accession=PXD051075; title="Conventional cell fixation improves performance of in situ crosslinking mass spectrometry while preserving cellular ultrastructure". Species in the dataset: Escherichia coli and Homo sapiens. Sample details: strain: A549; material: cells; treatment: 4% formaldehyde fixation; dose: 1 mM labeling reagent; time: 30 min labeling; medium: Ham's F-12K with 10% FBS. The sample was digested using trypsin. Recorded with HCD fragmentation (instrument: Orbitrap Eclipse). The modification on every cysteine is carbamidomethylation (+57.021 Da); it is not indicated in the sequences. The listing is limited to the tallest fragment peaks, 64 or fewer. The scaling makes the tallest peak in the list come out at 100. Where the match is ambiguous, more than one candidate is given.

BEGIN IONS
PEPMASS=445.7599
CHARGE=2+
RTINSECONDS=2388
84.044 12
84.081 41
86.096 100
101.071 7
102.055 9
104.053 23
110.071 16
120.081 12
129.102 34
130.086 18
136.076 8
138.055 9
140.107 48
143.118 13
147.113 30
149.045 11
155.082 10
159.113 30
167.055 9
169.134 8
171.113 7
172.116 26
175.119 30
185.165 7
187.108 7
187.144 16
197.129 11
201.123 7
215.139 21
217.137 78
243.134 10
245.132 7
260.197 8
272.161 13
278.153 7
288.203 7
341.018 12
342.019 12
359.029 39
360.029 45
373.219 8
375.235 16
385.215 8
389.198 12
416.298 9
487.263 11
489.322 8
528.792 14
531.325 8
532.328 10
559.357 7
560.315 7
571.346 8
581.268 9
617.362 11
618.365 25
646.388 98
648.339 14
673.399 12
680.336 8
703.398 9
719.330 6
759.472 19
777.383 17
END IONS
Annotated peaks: y1 at 175.119, y3 at 375.235, y4 at 559.357, y5 at 646.388, y6 at 759.472, b2 at 245.132, a2 at 217.137, imm. L/I at 86.096, imm. M at 104.053
Match: MISK[Propionyl]VTR
Estimated confidence: strong
Mods: propionylation on K4
Elemental formula: C38H71N11O11S
Calculated mass: 889.5055 Da
Error: -0.3 ppm
Share of listed intensity explained: 32%
Backbone bonds with an ion: 5 of 6
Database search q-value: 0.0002
Source protein: Coatomer subunit gamma-1 (COPG1, Q9Y678)
Protein's organism: Homo sapiens